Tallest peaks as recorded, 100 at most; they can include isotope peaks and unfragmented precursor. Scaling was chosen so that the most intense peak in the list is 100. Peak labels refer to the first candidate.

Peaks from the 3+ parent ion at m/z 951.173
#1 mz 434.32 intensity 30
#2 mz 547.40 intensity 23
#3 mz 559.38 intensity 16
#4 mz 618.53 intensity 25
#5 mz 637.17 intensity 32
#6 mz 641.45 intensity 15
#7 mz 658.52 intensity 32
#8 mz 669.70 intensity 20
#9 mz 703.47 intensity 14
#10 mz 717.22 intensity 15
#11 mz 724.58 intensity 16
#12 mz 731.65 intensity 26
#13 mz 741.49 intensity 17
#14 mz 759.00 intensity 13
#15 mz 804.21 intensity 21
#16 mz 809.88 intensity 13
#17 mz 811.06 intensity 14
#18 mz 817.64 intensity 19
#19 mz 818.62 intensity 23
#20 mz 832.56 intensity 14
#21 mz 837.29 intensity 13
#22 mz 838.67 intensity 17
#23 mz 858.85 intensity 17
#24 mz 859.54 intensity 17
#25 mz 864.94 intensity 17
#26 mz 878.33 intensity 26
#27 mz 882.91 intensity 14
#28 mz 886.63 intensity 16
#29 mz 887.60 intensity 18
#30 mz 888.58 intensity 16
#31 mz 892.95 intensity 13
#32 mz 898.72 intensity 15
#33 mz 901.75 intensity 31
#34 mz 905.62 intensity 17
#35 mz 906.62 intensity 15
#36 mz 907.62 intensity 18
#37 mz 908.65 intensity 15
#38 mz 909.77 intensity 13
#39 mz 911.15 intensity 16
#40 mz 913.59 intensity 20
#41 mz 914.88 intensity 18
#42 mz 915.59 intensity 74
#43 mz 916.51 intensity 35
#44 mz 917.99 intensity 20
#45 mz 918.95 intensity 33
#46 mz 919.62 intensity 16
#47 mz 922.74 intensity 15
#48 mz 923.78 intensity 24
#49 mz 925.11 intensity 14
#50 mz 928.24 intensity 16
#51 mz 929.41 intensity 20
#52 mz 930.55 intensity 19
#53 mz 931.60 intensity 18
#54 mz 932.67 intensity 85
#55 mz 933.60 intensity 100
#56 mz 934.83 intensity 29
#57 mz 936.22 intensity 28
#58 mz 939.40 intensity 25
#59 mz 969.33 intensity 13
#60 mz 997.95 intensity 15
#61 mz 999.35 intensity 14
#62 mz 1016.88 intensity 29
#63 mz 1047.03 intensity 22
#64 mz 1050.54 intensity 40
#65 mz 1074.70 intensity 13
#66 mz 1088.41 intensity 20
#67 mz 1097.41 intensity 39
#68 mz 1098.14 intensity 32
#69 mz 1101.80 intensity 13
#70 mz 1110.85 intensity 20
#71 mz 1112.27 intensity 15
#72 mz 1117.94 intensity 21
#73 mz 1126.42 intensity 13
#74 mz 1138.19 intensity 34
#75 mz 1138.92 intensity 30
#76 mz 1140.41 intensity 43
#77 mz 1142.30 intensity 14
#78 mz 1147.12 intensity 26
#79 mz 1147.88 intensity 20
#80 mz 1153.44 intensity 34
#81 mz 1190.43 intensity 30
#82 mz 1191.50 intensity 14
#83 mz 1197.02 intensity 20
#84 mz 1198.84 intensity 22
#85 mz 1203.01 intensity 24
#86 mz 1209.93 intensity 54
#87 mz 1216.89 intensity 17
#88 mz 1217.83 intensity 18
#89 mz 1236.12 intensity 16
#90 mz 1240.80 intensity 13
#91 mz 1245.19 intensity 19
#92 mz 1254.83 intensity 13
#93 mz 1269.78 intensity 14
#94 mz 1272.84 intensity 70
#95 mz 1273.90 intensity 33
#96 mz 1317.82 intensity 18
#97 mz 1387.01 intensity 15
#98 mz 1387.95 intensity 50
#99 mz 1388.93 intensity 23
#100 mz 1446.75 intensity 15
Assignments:
434.32	y(4)
547.40	y(5)
559.38	b(5)
618.53	y(6)
637.17	y(12)²⁺
641.45	b(6)-NH3
658.52	b(6)
731.65	y(7)
741.49	b(7)-H2O
818.62	y(15)²⁺
887.60	a(9)
915.59	b(9)
916.51	b(9) iso1
918.95	y(17)²⁺
969.33	y(18)²⁺
1074.70	y(10)
1117.94	b(21)²⁺
1153.44	b(22)²⁺
1209.93	b(23)²⁺
1216.89	b(12)
1254.83	y(12)-H2O
1272.84	y(12)
1273.90	y(12) iso1
1317.82	b(13)
1387.95	y(13)
1388.93	y(13) iso1
Match: AIM(+15.99)NLVTGVTSLTFN(+0.98)PTTEILAIASEK
Confidence: fairly high
Could also be: none
Mods: oxidation on M3 and deamidation on N15 | Formula: C126H211N29O43S | Bonds covered: 13 of 26 | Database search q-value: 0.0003 | Organism: Homo sapiens | Measured neutral mass: 2850.497 Da

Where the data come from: Taxonomy: Homo sapiens. Conditions of this sample: strain: HEK293T; material: cells; treatment: bait: MALAT1-targeting guide RNA; method: CARPID proximity labelling, LC-MS/MS. Digestion of the proteins employed trypsin. Fragments were measured at unit resolution, so match them within 0.5 m/z.